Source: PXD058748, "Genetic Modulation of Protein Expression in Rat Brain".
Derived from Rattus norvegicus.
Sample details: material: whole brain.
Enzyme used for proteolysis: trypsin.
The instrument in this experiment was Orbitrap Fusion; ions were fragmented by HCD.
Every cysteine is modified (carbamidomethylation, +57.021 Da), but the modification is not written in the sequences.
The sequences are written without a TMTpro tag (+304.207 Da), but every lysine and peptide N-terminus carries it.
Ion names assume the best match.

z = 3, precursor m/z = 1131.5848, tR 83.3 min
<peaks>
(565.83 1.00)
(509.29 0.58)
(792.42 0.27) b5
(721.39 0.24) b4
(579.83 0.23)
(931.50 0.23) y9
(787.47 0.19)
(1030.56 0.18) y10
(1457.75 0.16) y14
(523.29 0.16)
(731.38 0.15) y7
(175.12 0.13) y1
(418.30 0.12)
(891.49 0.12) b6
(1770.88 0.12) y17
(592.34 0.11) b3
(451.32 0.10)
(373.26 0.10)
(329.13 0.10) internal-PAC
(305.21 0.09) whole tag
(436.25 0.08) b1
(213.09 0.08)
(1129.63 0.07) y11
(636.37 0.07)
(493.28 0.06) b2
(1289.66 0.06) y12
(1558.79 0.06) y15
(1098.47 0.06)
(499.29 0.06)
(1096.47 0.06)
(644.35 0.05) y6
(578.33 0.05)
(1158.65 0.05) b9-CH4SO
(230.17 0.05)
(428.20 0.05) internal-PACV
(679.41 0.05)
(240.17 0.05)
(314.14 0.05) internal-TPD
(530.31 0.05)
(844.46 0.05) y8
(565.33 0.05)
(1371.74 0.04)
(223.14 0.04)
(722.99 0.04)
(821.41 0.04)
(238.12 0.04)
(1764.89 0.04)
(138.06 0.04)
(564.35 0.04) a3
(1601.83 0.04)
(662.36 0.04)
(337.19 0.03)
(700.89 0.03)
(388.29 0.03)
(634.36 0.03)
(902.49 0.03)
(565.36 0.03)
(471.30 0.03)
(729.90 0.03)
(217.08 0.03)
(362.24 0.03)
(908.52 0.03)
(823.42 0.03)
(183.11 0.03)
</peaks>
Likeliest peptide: MGVEAVM(ox)ALLEGTPDTPACVVSLSGNQAVR (fairly high, 90%)
Modified residues: oxidation on M7
Formula: C137[13C]7H243N37[15N]2O48S3
Precursor error: +6.3 ppm
Backbone bonds with an ion: 17 of 29
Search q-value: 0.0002
Species: Rattus norvegicus
Precursor neutral mass: 3391.733 Da
Residues whose order the peaks leave open: M7-T13, P14-D15, P17-A18, G25-V29
Another precursor seems to contribute: GHYTEGAELVDSVLDVVR, charge 2, m/z 1132.10; its peaks: y3 373.26, b2 499.29, b3 662.36, y7 787.47, y8 902.49, y13 1371.74, y15 1601.83, y16 1764.89